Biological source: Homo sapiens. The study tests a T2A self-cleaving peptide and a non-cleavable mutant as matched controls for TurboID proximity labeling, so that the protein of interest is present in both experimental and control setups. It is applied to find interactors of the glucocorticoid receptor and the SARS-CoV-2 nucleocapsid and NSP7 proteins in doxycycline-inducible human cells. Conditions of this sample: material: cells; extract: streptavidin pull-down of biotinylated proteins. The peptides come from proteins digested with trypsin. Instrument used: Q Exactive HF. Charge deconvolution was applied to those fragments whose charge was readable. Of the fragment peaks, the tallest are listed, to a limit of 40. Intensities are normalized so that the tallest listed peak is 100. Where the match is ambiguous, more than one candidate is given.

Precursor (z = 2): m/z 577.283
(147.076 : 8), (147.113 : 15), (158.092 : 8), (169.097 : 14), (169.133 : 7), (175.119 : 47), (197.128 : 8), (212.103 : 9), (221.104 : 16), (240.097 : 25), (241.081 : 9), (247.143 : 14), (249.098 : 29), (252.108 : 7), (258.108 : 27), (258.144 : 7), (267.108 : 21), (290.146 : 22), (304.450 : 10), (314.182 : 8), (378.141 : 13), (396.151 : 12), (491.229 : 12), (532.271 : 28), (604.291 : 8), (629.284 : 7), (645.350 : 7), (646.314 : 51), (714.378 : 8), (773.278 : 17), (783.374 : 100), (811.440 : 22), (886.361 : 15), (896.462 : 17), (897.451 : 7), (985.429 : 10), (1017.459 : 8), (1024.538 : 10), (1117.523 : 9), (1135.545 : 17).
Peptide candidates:
1) EQIHNLEDR, secure
Calculated monoisotopic mass: 1152.5523 Da; Explained intensity: 52%; Bonds covered: 6 of 8; Protein: Golgin subfamily A member 4 (GOLGA4, Q13439); Taxon: Homo sapiens; Stretches of unproven order: E1-Q2, L6-E7
Peak assignments:
158.092 y1-NH3
175.119 y1
240.097 b2-H2O
241.081 b2-NH3
252.108 int HN
258.108 b2
290.146 y2
491.229 b4-NH3
532.271 y4
629.284 y5-NH3
646.314 y5
783.374 y6
896.462 y7